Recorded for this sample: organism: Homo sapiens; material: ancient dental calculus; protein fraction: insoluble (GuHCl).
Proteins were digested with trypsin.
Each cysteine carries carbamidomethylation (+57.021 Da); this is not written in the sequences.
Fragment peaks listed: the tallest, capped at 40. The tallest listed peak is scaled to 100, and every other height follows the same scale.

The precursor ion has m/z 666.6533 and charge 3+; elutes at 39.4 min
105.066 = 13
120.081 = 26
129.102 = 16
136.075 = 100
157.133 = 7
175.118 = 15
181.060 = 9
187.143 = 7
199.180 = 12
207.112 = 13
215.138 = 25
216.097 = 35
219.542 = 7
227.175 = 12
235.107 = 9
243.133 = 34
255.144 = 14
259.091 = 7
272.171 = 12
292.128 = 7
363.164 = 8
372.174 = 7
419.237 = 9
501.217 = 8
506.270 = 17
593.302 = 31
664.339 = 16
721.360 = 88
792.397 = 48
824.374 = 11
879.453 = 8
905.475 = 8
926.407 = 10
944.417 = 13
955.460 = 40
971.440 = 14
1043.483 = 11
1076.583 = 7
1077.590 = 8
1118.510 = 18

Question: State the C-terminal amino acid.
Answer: Residue: arginine (R).

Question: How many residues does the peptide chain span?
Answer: A total of 19 residues.

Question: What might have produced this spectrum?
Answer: {"IEEELGDSAVYAGASSFPR": "99%"}

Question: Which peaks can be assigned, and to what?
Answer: 175.118 y1+; 272.171 y2+; 419.237 y3+; 506.270 y4+; 593.302 y5+; 664.339 y6+; 721.360 y7+; 792.397 y8+; 955.460 y9+; 243.133 b2+; 372.174 b3+; 501.217 b4+; 944.417 b9+; 1043.483 b10+; 255.144 y2-NH3+; 926.407 b9-H2O+; 215.138 a2+; 207.112 internal YA-CO; 216.097 internal GAS; 235.107 internal YA; 259.091 internal EE; 292.128 internal YAG; 363.164 internal YAGA; 120.081 Imm-F; 136.075 Imm-Y